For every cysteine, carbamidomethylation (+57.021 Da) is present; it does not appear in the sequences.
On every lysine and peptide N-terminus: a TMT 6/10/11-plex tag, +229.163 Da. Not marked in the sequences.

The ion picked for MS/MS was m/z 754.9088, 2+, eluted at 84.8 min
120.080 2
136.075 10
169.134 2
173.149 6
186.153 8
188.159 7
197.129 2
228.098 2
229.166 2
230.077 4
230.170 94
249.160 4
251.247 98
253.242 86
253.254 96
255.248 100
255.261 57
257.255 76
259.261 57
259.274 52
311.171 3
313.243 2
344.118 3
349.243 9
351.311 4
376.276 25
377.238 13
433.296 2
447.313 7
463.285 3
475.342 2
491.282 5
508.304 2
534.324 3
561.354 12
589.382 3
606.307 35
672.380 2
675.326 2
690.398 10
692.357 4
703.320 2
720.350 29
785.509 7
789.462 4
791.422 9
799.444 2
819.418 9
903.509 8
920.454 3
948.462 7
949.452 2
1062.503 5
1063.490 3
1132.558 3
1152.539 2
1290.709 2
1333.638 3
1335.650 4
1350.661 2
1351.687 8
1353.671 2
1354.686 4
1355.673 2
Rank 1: FNDNVENAK (confident)
Monoisotopic mass: 1507.8037 Da | Precursor error: -0.4 ppm | Explained intensity: 28% | Cleavages seen: 8 of 8 | Protein: Solute carrier family 3 (Neutral and basic amino acid transporter), member 1 (MGAL_10B091771, A0A8B6HKA7) | Neutral mass: 1507.803 Da | Stretches of unproven order: none
Peak labels:
120.080  imm(F)
230.170  intact tag
349.243  a1
376.276  y1
377.238  b1
447.313  y2
463.285  a2
491.282  b2
561.354  y3
606.307  b3
672.380  y4-H2O
690.398  y4
692.357  a4
703.320  b4-NH3
720.350  b4
789.462  y5
791.422  a5
819.418  b5
903.509  y6
948.462  b6
1062.503  b7

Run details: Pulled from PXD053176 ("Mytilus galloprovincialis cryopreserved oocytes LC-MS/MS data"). Organism: Mytilus galloprovincialis. Sample conditions: material: oocytes; multiplexed conditions: seawater control, DMSO 1.5 M, ethylene glycol 1.5 M, each cryoprotectant with flash freezing or monitored slow freezing; fraction: 3. Protease used: trypsin. Instrument | LTQ Orbitrap Elite.